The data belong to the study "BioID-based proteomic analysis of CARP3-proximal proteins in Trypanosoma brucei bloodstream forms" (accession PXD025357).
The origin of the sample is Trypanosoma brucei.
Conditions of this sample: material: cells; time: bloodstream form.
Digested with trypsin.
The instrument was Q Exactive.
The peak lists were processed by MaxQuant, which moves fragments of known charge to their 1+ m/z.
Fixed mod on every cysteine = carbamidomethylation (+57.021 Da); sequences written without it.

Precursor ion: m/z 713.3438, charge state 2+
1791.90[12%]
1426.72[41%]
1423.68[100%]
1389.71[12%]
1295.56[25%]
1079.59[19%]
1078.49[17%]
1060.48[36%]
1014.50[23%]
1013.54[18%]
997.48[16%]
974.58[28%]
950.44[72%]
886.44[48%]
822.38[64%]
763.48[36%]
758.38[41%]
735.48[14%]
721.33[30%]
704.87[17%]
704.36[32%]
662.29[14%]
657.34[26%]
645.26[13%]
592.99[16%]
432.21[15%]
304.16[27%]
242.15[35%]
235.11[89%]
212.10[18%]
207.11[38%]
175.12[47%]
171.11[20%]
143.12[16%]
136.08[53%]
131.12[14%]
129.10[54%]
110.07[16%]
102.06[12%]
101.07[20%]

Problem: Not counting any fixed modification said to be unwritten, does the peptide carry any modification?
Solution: Yep: oxidation on M8.

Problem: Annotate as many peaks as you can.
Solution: 175.12 y1 +R | 304.16 y2 +E | 721.33 y6 | 822.38 y7 +T | 950.44 y8 +Q | 1078.49 y9 +Q | 235.11 b2 +YA | 758.38 y7-64 | 886.44 y8-64 | 1014.50 y9-64 | 1060.48 y9-18 | 207.11 a2 | 101.07 Q immonium | 102.06 E immonium | 136.08 Y immonium

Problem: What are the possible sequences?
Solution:
* YALQQTGM(+15.99)NVER (confidence 99%)